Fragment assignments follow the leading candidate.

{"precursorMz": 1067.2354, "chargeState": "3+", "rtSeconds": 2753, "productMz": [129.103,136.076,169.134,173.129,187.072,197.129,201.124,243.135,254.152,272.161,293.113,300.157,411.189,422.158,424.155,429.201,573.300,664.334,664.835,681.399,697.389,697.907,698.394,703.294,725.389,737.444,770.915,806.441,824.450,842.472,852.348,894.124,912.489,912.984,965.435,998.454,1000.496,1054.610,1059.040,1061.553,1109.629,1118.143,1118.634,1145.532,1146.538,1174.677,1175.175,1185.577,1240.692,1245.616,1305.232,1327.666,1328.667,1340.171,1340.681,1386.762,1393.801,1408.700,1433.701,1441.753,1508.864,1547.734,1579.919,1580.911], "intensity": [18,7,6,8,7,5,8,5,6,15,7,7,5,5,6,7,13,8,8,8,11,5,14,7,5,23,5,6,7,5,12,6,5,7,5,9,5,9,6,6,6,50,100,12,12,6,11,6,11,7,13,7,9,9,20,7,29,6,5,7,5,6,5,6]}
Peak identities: y6 (737.444), y9 +FGI (1054.610), y12 +PEI (1393.801), y14 +SV (1579.919), y21^2 (1118.143), y22^2 +I (1174.677), b2 +EG (187.072), b3 +I (300.157), b4 +E (429.201), b7 +YEM (852.348), b8 +I (965.435), y1-H2O (129.103), y21-NH3^2 (1109.629), y26-H2O^2 (1441.753), b4-H2O (411.189), b6-H2O (703.294), a3 (272.161), precursor-NH3^3 (1061.553), int(EYE) (422.158), int(YEM) (424.155), immonium Y (136.076), y22^2+i (1175.175), y14+i (1580.911)
Ranked matches: {"EGIEYEMIPGITSSISVPEIFGIPVTHRK": "90%"}
Mass error: +6.5 ppm
Matched intensity: 39%
Cleavages seen: 9 of 28
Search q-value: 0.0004
Source protein: uroporphyrinogen-III C-methyltransferase (cobA, Q6LYM4)
Protein positions: 105-133
Taxon: Methanococcus maripaludis
Precursor neutral mass: 3198.684 Da

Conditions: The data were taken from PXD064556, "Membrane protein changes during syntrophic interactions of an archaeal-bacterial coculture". Species in the dataset: Nitratidesulfovibrio vulgaris str. Hildenborough and Methanococcus maripaludis S2. Protein cleavage by trypsin. Acquisition details: instrument Orbitrap Exploris 480, fragmentation HCD.